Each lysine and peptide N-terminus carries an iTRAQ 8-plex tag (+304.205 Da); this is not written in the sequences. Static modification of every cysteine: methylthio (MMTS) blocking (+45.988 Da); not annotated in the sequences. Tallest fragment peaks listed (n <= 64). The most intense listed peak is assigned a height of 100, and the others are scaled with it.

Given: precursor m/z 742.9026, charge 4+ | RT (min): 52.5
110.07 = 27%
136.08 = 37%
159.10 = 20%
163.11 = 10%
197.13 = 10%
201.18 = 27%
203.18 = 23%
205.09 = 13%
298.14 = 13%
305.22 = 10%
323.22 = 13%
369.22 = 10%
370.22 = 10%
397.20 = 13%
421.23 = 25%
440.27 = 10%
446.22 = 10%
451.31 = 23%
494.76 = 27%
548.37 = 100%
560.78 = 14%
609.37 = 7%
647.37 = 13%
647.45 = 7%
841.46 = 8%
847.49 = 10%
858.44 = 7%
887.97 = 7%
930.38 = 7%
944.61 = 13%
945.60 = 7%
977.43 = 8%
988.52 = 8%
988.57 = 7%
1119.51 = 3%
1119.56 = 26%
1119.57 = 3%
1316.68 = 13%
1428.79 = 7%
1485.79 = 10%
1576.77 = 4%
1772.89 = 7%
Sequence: LNDGHFMPVLGFGTYAPAEVPK
Certainty: 0.90
PTMs: only the fixed ones
Molecular formula: C124[13C]14H210N32[15N]2O36S
Monoisotopic mass: 2967.5778 Da
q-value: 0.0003
Observed mass: 2967.581 Da
Ions assigned:
- imm H, 110.07
- imm Y, 136.08
- internal PAE, 298.14
- b5++, 421.23
- y1, 451.31
- b6++, 494.76
- y2, 548.37
- b3, 647.37
- y3, 647.45
- b5, 841.46
- b6, 988.52
- b7, 1119.56
- b10, 1428.79
- b11, 1485.79
- b14-H2O, 1772.89

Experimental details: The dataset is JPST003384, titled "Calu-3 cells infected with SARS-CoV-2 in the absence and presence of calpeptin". Origin (species): Homo sapiens. Conditions of this sample: strain: Calu-3; material: cells. The proteins had been digested by trypsin. The instrument was TripleTOF 5600.